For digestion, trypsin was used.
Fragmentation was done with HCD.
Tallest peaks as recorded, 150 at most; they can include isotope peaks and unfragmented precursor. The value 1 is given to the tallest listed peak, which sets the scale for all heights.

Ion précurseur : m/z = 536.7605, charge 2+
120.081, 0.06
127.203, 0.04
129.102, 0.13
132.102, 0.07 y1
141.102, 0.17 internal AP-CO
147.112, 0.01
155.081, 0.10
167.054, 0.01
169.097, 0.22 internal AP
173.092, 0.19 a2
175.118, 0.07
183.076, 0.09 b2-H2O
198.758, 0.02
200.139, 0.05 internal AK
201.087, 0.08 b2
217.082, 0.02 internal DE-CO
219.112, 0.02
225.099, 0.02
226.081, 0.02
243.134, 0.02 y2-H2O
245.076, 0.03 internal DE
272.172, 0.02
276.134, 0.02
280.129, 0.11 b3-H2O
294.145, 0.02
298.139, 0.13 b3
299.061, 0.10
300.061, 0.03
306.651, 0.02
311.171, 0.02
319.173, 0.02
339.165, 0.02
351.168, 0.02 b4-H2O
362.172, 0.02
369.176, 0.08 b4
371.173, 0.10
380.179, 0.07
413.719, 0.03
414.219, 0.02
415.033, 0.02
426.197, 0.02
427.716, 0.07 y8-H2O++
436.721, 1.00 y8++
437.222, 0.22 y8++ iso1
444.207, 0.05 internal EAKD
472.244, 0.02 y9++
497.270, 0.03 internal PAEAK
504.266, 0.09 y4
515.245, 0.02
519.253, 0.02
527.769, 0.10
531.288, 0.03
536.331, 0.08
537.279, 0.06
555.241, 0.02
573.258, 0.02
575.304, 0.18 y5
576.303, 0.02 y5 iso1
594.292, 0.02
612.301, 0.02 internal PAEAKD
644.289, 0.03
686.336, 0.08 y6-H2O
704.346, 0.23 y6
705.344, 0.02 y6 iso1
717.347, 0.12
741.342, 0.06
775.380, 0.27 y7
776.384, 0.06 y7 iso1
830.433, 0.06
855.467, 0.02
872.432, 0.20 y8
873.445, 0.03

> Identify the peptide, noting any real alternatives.
1. EAPAEAKDEL (almost certain)

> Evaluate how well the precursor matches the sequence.
Theoretical m/z 536.7615; mass error -1.8 ppm.

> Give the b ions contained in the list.
b2, b3 and b4.

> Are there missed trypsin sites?
Missed cleavages: 1; C-terminal to K7.

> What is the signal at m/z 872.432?
The m/z 872.432 peak is y8, meaning the last 8 residues (PAEAKDEL), charge 1+.